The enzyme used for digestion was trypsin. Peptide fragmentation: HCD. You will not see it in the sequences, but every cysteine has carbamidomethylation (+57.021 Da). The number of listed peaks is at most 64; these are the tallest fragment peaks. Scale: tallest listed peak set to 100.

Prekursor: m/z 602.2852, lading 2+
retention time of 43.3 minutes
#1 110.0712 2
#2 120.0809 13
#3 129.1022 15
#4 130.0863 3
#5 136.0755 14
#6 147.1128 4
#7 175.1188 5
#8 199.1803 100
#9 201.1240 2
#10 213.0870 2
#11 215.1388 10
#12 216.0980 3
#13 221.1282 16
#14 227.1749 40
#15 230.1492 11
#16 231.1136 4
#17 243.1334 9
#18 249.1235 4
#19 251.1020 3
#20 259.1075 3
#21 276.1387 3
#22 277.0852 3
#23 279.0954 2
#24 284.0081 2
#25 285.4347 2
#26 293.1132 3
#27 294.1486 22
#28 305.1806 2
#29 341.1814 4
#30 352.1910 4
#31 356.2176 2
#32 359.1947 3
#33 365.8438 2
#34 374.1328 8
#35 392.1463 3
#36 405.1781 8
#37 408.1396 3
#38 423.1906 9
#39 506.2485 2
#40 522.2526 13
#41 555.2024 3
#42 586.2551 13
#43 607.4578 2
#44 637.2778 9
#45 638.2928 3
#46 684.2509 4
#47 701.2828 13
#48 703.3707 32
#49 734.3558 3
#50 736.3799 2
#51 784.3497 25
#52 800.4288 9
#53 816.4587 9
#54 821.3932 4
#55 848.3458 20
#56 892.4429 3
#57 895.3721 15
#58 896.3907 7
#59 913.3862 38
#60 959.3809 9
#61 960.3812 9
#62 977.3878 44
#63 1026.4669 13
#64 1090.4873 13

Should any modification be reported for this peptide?
Yes, record oxidation on M8.

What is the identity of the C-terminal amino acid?
Lysine, i.e. K.

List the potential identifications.
* ILEFDYEM(+15.99)K (high, 99%)

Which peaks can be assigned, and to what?
immonium F (120.0809) | y1-H2O (129.1022) | y1-NH3 (130.0863) | immonium Y (136.0755) | y1 (147.1128) | a2 (199.1803) | internal-LE-CO (215.1388) | b2 (227.1749) | y2-CH4SO (230.1492) | internal-LE (243.1334) | internal-DY-CO (251.1020) | y2-H2O (276.1387) | internal-EM(+15.99) (277.0852) | internal-DY (279.0954) | internal-YE (293.1132) | y2 (294.1486) | b3 (356.2176) | y3-CH4SO (359.1947) | internal-EFD-H2O (374.1328) | internal-EFD (392.1463) | y3-H2O (405.1781) | internal-DYE (408.1396) | y3 (423.1906) | y4-CH4SO (522.2526) | y4 (586.2551) | y5-NH3 (684.2509) | y5 (701.2828) | y6-CH4SO (784.3497) | y6 (848.3458) | y7-H2O (959.3809) | y7-H2O iso1 (960.3812) | y7 (977.3878) | y8 (1090.4873)

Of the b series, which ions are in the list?
b2 and b3.

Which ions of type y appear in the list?
y1, y2, y3, y4, y5, y6, y7 and y8.

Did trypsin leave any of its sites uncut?
Missed cleavages: none.